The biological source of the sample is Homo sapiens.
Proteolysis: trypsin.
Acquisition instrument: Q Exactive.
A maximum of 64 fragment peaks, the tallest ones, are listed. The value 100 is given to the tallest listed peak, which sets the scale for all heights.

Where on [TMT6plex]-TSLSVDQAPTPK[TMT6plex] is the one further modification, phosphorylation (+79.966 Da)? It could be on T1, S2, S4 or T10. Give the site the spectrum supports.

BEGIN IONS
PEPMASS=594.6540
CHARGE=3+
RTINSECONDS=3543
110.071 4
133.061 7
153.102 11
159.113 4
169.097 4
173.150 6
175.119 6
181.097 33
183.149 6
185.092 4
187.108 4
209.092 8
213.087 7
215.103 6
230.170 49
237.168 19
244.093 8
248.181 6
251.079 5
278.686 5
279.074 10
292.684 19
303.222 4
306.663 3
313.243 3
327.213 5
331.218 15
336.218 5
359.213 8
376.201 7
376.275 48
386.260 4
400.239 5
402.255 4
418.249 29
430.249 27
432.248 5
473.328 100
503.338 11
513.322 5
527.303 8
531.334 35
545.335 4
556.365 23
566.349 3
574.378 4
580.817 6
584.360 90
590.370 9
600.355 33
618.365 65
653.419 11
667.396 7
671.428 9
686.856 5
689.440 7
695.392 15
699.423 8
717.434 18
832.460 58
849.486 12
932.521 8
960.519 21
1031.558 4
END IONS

Localized to T10: [TMT6plex]-TSLSVDQAPT[Phospho]PK[TMT6plex]. A fit to b4 at 618.365, b6 at 832.460 and b7 at 960.519 is obtained with T10 and not with S4. Agreement with b3 at 531.334, b4 at 618.365 and b6 at 832.460 is found for T10 but not for S2. Looking at b3 at 531.334, b4 at 618.365 and b6 at 832.460, the match is with T10, not with T1.

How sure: high, 99%
Fragment ions: int. SV-CO at 159.113; int. AP at 169.097; int. SV at 187.108; int. VD at 215.103; cleaved tag at 230.170; y2 2+ at 237.168; int. DQ at 244.093; int. PT[Phospho]-CO at 251.079; y3-H3PO4 2+ at 278.686; int. PT[Phospho] at 279.074; a1 at 303.222; y4-H3PO4 2+ at 327.213; b1 at 331.218; y4 2+ at 376.201; y1 at 376.275; b2-H2O at 400.239; b2 at 418.249; y2 at 473.328; a3 at 503.338; b3-H2O at 513.322; b3 at 531.334; y3-H3PO4 at 556.365; a4 at 590.370; b4-H2O at 600.355; b4 at 618.365; y4-H3PO4 at 653.419; a5 at 689.440; b5-H2O at 699.423; b5 at 717.434; b6 at 832.460; a7 at 932.521; b7 at 960.519; b8 at 1031.558